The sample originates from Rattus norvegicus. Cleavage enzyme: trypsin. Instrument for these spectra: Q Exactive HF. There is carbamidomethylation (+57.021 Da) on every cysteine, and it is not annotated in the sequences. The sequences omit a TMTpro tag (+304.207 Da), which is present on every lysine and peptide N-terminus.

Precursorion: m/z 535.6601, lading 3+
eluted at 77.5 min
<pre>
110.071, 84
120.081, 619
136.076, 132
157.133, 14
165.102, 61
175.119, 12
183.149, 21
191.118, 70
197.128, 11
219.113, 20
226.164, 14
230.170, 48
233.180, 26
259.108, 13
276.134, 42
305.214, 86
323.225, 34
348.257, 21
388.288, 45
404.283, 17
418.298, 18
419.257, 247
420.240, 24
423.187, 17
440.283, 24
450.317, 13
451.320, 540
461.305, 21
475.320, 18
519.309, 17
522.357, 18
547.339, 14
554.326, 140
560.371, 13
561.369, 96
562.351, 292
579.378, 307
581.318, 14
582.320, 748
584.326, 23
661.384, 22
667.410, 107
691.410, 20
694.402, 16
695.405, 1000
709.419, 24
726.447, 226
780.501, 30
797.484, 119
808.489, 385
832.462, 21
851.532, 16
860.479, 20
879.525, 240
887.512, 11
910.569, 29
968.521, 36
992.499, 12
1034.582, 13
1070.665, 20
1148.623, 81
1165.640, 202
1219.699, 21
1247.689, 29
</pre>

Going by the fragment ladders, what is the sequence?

For precursor m/z 535.6601 and charge 3+: neutral mass 1603.958 Da.

Reading the y ions from the C-terminus, with water plus a proton (19.018) as the start:
y1 451.320: +432.302 = K(+304.21)
y2 579.378: +128.058 = Q
y3 726.447: +147.069 = F
y4 797.484: +71.037 = A
y5 910.569: +113.085 = L/I
Step from the last y ion to MH+: 694.40 = a gap that this step does not resolve

Stepping through the b ions from the N-terminus, beginning from a proton (1.007):
b1 419.257: +418.250 = N with the terminal +304.21
b2 582.320: +163.063 = Y
b3 695.405: +113.085 = L/I
b4 808.489: +113.084 = L/I
b5 879.525: +71.036 = A
Step from the final b ion to the whole peptide (MH+ - H2O): 707.43 = a gap that this step does not resolve

Peptide matched to the spectrum: NYLLAFQK, computed mass 1603.958 Da. The mass differences alone cannot distinguish L from I.

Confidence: 99%
Peak identities:
  120.081 imm. F
  136.076 imm. Y
  191.118 int. AF-CO
  219.113 int. AF
  226.164 y1^2+
  276.134 int. FQ
  305.214 whole tag
  419.257 b1
  451.320 y1
  554.326 a2
  561.369 y2-H2O
  562.351 y2-NH3
  579.378 y2
  582.320 b2
  667.410 a3
  695.405 b3
  709.419 y3-NH3
  726.447 y3
  797.484 y4
  808.489 b4
  851.532 a5
  879.525 b5
  910.569 y5